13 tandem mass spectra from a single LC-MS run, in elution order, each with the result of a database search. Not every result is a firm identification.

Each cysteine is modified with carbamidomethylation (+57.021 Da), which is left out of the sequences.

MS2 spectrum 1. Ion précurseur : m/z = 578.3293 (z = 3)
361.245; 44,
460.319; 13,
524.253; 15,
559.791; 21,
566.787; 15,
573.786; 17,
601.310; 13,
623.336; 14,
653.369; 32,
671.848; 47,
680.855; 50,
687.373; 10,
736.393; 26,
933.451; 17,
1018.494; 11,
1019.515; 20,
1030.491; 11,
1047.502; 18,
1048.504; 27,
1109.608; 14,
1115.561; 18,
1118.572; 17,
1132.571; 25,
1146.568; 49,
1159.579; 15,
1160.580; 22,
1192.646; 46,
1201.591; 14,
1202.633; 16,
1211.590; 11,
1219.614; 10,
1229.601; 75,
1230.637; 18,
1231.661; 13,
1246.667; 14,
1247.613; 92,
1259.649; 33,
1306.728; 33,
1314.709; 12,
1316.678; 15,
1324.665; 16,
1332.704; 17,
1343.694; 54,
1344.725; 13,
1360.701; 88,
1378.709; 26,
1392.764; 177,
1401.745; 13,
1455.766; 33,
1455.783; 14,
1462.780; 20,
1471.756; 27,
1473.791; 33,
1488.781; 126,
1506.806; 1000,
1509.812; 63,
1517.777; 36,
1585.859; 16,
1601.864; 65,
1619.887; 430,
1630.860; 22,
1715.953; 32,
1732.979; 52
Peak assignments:
- y3, 361.245
- y4, 460.319
- y12++, 653.369
- y10, 1109.608
- y11, 1192.646
- y13, 1392.764
- b14-H2O, 1455.766
- b14, 1473.791
- y14, 1506.806
- y15, 1619.887
- prec, 1732.979
Assignment: LLNSIT(-18.01)RPGSDHVTLK 0.70; or LLNSITRPGS(-18.01)DHVTLK 0.10; or LLNSITRPGSD(-18.01)HVTLK 0.05
The site of the modification is ambiguous.
Neutral mass: 1731.966 Da

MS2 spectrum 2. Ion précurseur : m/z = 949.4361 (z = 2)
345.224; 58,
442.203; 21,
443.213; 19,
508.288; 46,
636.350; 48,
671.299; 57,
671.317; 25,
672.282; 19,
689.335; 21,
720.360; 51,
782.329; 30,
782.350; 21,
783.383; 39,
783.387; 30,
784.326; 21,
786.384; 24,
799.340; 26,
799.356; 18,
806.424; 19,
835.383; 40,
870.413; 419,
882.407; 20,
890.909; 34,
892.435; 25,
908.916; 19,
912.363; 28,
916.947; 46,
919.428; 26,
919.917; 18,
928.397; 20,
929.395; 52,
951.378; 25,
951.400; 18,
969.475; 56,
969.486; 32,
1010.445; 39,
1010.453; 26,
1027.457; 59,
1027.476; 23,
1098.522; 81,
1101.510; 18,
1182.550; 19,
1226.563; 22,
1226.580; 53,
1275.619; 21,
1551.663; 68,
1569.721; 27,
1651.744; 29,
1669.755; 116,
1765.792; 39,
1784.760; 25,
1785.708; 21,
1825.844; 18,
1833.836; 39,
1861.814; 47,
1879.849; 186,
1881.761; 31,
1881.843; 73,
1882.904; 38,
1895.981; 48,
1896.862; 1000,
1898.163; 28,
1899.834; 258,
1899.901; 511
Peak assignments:
- y3, 345.224
- b4, 443.213
- y4, 508.288
- y5, 636.350
- y11++, 671.317
- b6, 672.282
- b7-H2O, 782.329
- y6, 783.383
- y14++, 835.383
- y7, 870.413
- b8-NH3, 912.363
- b8, 929.395
- y8, 969.486
- b9-H2O, 1010.445
- y9, 1098.522
- y10, 1226.580
- y14-H2O, 1651.744
- y14, 1669.755
- y15, 1784.760
Assignment: IDVDNN(+0.98)QEVSM(+15.99)QYGIR 0.60; or IDVDN(+0.98)NQEVSM(+15.99)QYGIR 0.25; or IDVDNNQEVSM(+15.99)QYGIR at M+1 0.10
Source protein: Thioredoxin (trxA, A0A3M7L998)
Location: 56-71
Neutral mass: 1896.858 Da

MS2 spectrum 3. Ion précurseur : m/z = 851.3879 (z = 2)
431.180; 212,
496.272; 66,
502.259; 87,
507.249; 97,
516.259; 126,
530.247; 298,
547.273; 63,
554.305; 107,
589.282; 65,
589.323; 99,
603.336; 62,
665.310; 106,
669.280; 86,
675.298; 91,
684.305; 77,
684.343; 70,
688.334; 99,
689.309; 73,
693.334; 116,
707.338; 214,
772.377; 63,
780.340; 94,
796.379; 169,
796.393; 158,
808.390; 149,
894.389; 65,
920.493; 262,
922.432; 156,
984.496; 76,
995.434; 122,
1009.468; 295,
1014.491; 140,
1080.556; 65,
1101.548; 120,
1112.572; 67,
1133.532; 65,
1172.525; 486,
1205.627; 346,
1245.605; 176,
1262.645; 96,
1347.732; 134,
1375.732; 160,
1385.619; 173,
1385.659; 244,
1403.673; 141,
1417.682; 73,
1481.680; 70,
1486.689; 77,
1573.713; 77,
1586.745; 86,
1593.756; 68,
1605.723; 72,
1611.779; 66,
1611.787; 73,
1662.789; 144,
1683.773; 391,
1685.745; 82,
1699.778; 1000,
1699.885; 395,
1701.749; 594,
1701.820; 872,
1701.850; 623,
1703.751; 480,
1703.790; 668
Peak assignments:
- b4, 431.180
- b5, 530.247
- b6-H2O, 675.298
- y7, 707.338
- b7, 780.340
- y8, 808.390
- b8, 894.389
- y9, 922.432
- b9, 995.434
- y10, 1009.468
- y11, 1172.525
- y14-H2O, 1481.680
- y15, 1586.745
Assignment: N(+0.98)SIDVYSNTPMTGSSK 0.90
Precursor mass error: +2.9 ppm
Neutral mass: 1700.761 Da

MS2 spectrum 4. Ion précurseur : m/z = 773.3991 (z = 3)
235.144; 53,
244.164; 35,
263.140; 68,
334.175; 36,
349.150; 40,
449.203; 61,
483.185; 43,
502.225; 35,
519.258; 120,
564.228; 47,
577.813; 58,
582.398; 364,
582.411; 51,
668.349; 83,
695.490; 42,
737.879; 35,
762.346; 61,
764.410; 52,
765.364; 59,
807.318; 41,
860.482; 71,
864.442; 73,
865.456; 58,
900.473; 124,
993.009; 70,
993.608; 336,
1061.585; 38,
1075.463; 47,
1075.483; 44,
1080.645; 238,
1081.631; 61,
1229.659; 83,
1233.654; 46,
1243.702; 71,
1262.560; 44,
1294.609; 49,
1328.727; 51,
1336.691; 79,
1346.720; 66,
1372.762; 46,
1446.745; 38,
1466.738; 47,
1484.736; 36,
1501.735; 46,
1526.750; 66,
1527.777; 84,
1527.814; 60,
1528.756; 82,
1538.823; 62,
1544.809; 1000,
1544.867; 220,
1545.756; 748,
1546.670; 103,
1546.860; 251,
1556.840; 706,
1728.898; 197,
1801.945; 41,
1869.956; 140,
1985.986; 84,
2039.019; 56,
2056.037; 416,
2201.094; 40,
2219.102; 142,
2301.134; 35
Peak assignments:
- a2, 235.144
- y2, 244.164
- b2, 263.140
- b3, 334.175
- int. YAN, 349.150
- b5-NH3, 502.225
- b5, 519.258
- int. PSEYS, 564.228
- y5, 582.398
- y6, 695.490
- b8, 762.346
- y17++, 900.473
- y19++, 993.009
- y9, 993.608
- b11, 1075.463
- y10, 1080.645
- y11, 1243.702
- y12, 1372.762
- y14-H2O, 1538.823
- y14, 1556.840
- y16, 1728.898
- y20-NH3, 2039.019
- y20, 2056.037
- y21-H2O, 2201.094
- y21, 2219.102
Assignment: VYANAAGN(+0.98)PSEYSPSNIPLKPK 0.95
Precursor mass error: +7.1 ppm
Neutral mass: 2317.175 Da

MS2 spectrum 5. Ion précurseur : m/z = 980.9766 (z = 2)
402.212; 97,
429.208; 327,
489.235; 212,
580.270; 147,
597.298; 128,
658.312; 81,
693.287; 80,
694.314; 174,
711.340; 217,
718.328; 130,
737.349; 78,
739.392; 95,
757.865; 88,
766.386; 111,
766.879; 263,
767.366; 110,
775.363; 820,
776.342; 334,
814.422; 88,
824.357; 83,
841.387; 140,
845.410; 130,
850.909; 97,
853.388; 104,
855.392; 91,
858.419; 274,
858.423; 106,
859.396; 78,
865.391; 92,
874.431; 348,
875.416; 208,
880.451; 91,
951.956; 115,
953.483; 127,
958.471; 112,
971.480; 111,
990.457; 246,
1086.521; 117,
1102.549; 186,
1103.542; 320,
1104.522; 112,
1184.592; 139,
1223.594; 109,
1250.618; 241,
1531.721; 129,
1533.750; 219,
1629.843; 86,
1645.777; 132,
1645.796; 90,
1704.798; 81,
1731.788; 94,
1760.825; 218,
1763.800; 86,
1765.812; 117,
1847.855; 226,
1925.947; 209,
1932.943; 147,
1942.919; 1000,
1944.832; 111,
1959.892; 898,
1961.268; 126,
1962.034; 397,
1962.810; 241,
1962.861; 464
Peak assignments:
- b5, 429.208
- b7-NH3, 580.270
- b7, 597.298
- b8-NH3, 694.314
- b8, 711.340
- y15-H2O++, 757.865
- y15++, 766.879
- y8, 776.342
- b9-NH3, 841.387
- b9, 858.419
- y9, 875.416
- b10-H2O, 953.483
- b10, 971.480
- y10, 990.457
- b11, 1086.521
- y11, 1103.542
- y12, 1250.618
- y18, 1760.825
- y19, 1847.855
Assignment: LSGGNPANFLDVGGTADAQ(+0.98)R 0.40
Neutral mass: 1959.939 Da

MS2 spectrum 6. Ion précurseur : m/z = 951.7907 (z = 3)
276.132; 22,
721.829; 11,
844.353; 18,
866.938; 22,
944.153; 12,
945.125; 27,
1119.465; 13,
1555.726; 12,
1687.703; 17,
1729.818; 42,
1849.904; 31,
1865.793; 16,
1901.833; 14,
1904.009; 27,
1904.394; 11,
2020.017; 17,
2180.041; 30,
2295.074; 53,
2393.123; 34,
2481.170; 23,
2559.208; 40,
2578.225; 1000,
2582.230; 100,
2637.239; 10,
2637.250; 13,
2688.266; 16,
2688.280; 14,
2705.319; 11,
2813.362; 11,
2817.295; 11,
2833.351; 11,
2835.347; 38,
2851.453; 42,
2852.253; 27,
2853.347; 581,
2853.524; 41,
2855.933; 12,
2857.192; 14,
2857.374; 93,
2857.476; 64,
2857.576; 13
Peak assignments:
- b2, 276.132
- b10, 1119.465
- y18, 1849.904
- y20, 2020.017
- y21, 2180.041
- y22, 2295.074
- y24, 2481.170
- y25, 2578.225
- y26-H2O, 2688.266
- prec, 2853.347
Assignment: FQPSVDCGIN(+0.98)GNGSGFREDAVTVLNAK 0.60; or FQPSVDCGINGN(+0.98)GSGFREDAVTVLNAK 0.15
The site of the modification is ambiguous.
Neutral mass: 2852.350 Da

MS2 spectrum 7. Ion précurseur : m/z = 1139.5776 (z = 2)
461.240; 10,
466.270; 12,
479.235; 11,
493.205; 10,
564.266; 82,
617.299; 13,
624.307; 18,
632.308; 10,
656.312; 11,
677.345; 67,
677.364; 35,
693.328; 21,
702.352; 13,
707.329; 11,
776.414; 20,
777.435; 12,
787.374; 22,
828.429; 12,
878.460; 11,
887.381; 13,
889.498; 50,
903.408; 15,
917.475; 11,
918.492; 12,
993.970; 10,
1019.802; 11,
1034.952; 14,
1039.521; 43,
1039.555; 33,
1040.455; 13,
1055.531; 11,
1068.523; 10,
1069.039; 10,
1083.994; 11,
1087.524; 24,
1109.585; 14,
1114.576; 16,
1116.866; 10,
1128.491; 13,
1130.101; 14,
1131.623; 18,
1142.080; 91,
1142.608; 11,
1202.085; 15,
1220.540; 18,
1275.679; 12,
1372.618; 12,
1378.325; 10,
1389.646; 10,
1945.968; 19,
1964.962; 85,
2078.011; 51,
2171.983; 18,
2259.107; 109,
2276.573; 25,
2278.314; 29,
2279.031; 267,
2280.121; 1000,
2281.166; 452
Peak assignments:
- y5, 564.266
- y6, 677.345
- y7, 776.414
- y8, 889.498
- y21++, 1039.521
- y12, 1275.679
- b15-NH3, 1372.618
- b15, 1389.646
- y21, 2078.011
Assignment: TVIGSNGASDTTN(+0.98)GILVLSDTNK 0.45; or TVIGSN(+0.98)GASDTTNGILVLSDTNK 0.35
The site of the modification is ambiguous.
Neutral mass: 2277.141 Da

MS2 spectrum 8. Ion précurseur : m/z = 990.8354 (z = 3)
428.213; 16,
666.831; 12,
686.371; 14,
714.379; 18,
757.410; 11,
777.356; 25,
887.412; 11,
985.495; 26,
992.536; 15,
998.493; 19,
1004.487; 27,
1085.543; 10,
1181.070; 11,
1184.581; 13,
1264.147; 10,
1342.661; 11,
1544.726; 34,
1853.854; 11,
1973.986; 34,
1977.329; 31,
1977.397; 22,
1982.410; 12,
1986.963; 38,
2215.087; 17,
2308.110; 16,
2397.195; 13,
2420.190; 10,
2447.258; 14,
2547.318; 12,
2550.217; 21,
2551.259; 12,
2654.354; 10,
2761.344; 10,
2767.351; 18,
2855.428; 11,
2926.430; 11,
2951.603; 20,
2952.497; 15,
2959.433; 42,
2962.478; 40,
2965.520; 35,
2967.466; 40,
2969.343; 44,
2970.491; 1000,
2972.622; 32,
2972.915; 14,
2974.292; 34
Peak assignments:
- y12++, 666.831
- b6, 686.371
- b7, 757.410
- y7, 777.356
- y9, 1004.487
- y14, 1544.726
- y18, 1986.963
- b22-NH3, 2397.195
- b23, 2551.259
- b25, 2767.351
- prec, 2970.491
Assignment: TN(+0.98)LDKLAQVLTNNPDTNINIYGHTDGK 0.65
Neutral mass: 2969.484 Da

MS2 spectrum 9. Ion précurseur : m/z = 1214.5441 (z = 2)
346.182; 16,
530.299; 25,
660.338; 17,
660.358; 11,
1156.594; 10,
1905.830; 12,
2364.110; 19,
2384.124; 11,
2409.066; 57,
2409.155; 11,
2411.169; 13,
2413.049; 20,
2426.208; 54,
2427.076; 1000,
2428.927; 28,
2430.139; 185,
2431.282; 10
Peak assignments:
- y3, 346.182
- y5, 530.299
- y11, 1156.594
- y17, 1905.830
- prec, 2427.076
Assignment: GFGFIEM(+15.99)NDDEGQQAIEALNGR at M+1 0.50
Neutral mass: 2427.074 Da (M+1 peak)

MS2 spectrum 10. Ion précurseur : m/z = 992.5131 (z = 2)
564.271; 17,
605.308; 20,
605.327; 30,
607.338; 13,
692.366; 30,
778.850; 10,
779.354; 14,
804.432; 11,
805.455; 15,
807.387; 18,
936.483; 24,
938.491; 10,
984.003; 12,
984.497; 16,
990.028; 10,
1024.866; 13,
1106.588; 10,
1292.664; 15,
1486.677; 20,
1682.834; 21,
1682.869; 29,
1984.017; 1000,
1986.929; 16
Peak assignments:
- b5, 564.271
- y5, 605.327
- b6, 692.366
- y7, 805.455
- b7, 807.387
- y8, 936.483
- prec-NH3++, 984.003
- prec-NH3++ M+1, 984.497
- y10, 1106.588
- b12, 1292.664
- y15, 1682.834
- prec, 1984.017
Assignment: TSIFDKDAGIMLSPN(+0.98)FVK 0.80
Neutral mass: 1983.012 Da

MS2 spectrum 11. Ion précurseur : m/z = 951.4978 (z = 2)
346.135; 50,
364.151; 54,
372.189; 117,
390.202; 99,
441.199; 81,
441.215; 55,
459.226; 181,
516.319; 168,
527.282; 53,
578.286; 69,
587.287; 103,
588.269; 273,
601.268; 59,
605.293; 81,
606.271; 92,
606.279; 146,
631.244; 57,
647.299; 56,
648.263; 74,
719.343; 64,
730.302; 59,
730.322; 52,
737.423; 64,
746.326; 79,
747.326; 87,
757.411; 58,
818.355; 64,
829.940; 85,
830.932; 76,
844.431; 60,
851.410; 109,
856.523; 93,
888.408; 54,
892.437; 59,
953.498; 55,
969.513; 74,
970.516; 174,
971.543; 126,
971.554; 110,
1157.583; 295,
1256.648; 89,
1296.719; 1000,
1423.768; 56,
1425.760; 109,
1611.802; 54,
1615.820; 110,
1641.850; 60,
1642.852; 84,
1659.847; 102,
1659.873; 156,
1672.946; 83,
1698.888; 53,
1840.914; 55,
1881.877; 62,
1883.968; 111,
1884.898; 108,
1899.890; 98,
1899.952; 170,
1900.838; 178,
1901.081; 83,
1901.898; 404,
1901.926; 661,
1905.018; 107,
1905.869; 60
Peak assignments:
- int. FSQ(+0.98), 364.151
- b3-H2O, 372.189
- b3, 390.202
- int. PDID, 441.199
- b4-H2O, 459.226
- y6, 516.319
- a5, 578.286
- b5-H2O, 588.269
- b5, 606.279
- b7, 818.355
- y10, 856.523
- y11, 971.554
- y14, 1296.719
- y15, 1425.760
- y17-H2O, 1641.850
- y17-NH3, 1642.852
- y17, 1659.847
Assignment: EIFSQ(+0.98)PDIDGGLIGGAALK 0.90
Precursor mass error: +1.5 ppm
Source protein: Triosephosphate isomerase (tpiA, A0A3M7L7U7)
Location: 222-240
Neutral mass: 1900.981 Da

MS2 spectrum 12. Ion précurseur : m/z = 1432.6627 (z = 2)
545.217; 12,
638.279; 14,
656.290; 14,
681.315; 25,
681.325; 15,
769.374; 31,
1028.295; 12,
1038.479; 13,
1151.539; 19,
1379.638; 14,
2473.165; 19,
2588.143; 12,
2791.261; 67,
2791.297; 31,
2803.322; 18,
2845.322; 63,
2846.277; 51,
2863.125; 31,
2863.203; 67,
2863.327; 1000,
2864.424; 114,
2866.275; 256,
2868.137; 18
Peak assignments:
- b5-H2O, 638.279
- b5, 656.290
- y5, 681.325
- b6, 769.374
- y8, 1038.479
- y9, 1151.539
- y20, 2473.165
- y21, 2588.143
Assignment: LYDTYIN(+0.98)GVTWEQELDEINQYEK 0.70; or LYDTYINGVTWEQ(+0.98)ELDEINQYEK 0.15
The site of the modification is ambiguous.
Neutral mass: 2863.311 Da

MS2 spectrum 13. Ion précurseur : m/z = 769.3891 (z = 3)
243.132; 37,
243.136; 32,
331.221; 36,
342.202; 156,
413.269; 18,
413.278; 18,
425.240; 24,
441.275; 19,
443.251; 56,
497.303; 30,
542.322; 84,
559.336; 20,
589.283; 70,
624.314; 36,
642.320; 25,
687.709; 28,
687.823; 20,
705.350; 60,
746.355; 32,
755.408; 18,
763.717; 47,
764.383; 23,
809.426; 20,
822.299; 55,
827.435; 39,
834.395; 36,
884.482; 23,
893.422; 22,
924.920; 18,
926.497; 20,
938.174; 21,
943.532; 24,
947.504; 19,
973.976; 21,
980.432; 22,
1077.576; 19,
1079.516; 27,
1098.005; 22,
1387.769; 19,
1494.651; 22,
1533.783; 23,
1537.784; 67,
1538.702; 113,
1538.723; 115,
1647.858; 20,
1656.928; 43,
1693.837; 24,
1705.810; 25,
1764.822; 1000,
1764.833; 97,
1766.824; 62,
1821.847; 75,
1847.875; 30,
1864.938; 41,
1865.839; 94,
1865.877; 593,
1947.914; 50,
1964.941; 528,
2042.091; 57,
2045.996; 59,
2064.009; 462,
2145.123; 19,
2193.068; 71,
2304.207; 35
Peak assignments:
- b2, 243.132
- y2, 331.221
- b3, 342.202
- a4, 413.278
- b4, 441.275
- b5, 542.322
- y4, 559.336
- y12++, 705.350
- prec-NH3+++, 763.717
- y14++, 834.395
- y16-NH3++, 924.920
- y8-NH3, 926.497
- y8, 943.532
- y17-H2O++, 973.976
- y13, 1538.723
- y15, 1764.822
- y16-H2O, 1847.875
- y16, 1865.877
- y17-NH3, 1947.914
- y17, 1964.941
- y18-H2O, 2045.996
- y18, 2064.009
- y19, 2193.068
Assignment: LEVVTPEEYMGDIVGDLN(+0.98)RR 0.95
Precursor mass error: +8.4 ppm
Source protein: Elongation factor G (fusA, A0A3M7LG00)
Location: 620-639
Neutral mass: 2305.145 Da

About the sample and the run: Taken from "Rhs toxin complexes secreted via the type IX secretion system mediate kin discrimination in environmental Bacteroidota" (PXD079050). Source species: Chryseobacterium nematophagum. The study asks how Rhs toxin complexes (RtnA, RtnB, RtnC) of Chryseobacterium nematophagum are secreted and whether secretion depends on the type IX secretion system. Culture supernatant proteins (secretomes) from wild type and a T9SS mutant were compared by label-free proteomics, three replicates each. Recorded for this sample: material: culture supernatant (secreted proteins); time: overnight culture; extract: TCA precipitation. Proteolysis was carried out with trypsin. The instrument used was timsTOF HT.